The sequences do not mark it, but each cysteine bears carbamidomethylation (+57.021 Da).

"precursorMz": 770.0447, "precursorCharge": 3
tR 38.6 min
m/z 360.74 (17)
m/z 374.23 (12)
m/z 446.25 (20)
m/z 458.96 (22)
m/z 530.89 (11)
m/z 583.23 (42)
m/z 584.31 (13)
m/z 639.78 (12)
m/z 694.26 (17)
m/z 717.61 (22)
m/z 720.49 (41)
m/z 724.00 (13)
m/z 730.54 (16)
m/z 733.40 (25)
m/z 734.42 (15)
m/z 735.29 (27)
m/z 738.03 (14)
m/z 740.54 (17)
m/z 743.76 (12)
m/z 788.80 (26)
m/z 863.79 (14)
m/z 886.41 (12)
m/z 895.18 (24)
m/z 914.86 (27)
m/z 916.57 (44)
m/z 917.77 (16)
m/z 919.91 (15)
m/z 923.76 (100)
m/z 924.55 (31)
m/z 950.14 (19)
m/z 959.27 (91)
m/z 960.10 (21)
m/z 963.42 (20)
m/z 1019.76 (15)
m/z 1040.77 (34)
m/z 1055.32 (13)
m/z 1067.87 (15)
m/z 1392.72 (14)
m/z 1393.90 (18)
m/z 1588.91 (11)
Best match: (fo)-LSYAGGRPPSYAGSPVHHAAER
Confidence: probable
Lower-ranked matches: nothing close
Mods: formylation on the N-terminus; Molecular formula: C101H150N32O31; Intensity explained: 66%; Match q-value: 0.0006; Precursor neutral mass: 2307.112 Da; Order not shown by the fragments: L1-S2, G6-R7, P8-A12, G13-S14, P15-V16, A19-E21
Peak assignments: 446.25 = y4, 583.23 = y5, 720.49 = y6, 360.74 = y6^2+, 916.57 = y8, 458.96 = y8^2+, 530.89 = y10^2+, 788.80 = y15^2+, 895.18 = y17^2+, 923.76 = y18^2+, 959.27 = y19^2+, 1040.77 = y20^2+, 694.26 = y20^3+, 733.40 = b7, 1392.72 = b14, 1588.91 = b16, 863.79 = b17^2+, 1067.87 = b21^2+, 950.14 = y19-H2O^2+, 374.23 = b3-H2O, 584.31 = y5 M+1, 734.42 = b7 M+1

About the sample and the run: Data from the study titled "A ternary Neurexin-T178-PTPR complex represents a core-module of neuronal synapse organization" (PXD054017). Species listed for the study: Mus musculus and Rattus norvegicus. Sample details: material: brain membrane fraction; treatment: affinity purification with anti-RTN4R; method: Orbitrap Elite, CID top10. Proteolytic enzyme: trypsin. Fragment masses are of low resolution, good to about 0.5 m/z.